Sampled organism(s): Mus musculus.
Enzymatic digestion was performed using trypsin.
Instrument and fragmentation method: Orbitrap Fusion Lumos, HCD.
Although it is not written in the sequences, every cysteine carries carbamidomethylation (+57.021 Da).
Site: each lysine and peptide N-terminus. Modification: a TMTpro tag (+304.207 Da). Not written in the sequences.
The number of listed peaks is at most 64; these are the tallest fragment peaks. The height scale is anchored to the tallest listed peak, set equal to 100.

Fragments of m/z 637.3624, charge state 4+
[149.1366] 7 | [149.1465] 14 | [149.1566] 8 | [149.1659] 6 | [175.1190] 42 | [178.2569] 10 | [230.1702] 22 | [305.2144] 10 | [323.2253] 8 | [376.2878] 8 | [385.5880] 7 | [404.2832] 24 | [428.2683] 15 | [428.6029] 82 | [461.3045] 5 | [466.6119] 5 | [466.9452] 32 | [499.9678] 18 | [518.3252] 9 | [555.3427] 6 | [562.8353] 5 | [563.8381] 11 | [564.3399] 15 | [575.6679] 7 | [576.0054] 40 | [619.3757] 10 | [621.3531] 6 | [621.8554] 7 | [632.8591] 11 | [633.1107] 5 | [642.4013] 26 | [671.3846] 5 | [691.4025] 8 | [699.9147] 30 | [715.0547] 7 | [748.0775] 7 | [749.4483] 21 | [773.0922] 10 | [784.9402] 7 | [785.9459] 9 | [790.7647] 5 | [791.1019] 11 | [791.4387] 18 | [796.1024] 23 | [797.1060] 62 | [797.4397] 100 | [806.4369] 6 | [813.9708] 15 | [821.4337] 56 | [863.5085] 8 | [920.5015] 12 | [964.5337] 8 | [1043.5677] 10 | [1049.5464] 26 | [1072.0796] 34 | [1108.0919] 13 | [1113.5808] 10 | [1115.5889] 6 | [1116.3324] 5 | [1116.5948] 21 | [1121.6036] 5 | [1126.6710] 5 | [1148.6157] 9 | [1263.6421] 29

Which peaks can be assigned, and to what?
175.12	y1 +R
385.59	y4^3+ +KKD
642.40	y5^2+ +E
428.60	y5^3+
699.91	y6^2+ +N(+0.98)
466.95	y6^3+
749.45	y7^2+ +V
499.97	y7^3+
813.97	y8^2+ +E
863.51	y9^2+ +V
576.01	y9^3+
964.53	y11^2+ +SD
1043.57	y13^2+ +GT
1072.08	y14^2+ +G
715.05	y14^3+
404.28	b1 +V
461.30	b2 +G
518.33	b3 +G
619.38	b4 +T
821.43	b6 +SD
920.50	b7 +V
1049.55	b8 +E
1148.62	b9 +V
1263.64	b10 +N(+0.98)
791.44	b14^3+
691.40	y6-NH3^2+
376.29	a1
632.86	precursor-H2O^4+
633.11	precursor-NH3^4+
305.21	whole tag

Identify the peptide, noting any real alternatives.
VGGTSDVEVN(+0.98)EKKDR (near certain)

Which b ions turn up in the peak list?
b1, b2, b3, b4, b6, b7, b8, b9, b10 and b14.

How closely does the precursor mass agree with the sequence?
The mass error is +1.4 ppm, as the calculated m/z is 637.3615.

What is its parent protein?
60 kDa heat shock protein, mitochondrial (Hspd1, P63038), residues 406 to 420.

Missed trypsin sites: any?
2: after K12 and K13.